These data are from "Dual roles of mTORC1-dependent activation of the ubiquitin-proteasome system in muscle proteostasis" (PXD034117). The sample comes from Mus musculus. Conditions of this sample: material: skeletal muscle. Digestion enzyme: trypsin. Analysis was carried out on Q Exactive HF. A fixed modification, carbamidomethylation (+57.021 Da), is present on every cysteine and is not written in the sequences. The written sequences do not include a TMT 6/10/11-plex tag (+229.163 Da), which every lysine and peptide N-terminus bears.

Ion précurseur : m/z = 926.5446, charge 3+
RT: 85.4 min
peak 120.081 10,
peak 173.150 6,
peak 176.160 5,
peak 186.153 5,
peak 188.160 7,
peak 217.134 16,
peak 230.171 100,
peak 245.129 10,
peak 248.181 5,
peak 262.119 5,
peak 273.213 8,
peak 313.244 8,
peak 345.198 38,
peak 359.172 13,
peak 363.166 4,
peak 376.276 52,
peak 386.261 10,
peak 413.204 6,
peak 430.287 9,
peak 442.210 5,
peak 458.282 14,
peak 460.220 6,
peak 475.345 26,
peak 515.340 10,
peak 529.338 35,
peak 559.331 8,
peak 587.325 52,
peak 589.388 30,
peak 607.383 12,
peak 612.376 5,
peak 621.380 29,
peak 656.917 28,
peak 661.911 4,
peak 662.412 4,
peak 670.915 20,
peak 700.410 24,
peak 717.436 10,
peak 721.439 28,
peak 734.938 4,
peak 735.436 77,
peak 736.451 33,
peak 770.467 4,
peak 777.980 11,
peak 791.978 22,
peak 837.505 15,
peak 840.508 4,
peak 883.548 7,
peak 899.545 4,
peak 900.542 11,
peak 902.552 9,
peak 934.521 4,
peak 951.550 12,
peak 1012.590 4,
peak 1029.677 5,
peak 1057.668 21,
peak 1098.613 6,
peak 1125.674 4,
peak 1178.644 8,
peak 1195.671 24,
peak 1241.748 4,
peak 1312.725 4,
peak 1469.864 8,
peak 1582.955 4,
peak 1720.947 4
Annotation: y1 376.28; y2 475.35; y3 589.39; y4 736.45; y5 837.51; y6 951.55; y7 1098.61; y8 1195.67; y13 1720.95; b1 345.20; b2 458.28; b3 587.33; b4 700.41; b5 1057.67; b5^2 529.34; b7 1241.75; b7^2 621.38; b8^2 670.92; b9 1469.86; b9^2 735.44; b10 1582.96; b10^2 791.98; b11^2 840.51; y6-17 934.52; y8-17 1178.64; b7-18^2 612.38; b8-18^2 661.91; a2 430.29; a3 559.33; a5 1029.68; PF-28 internal 217.13; PF internal 245.13; FN internal 262.12; PFN internal 359.17; FNT internal 363.17; PSVE internal 413.20; PFNT internal 460.22; F immonium 120.08; intact tag 230.17; b8-18^2 13C 662.41
Assignment: DIEIKPSVELPFNTFNVK (99%)
Error: +4.9 ppm | Matched intensity: 79% | From protein: Titin (Ttn, A2ASS6) | Residues: 27179-27196 | Taxon: Mus musculus | Measured neutral mass: 2776.612 Da | Order not fixed by the main ion series: P6-S7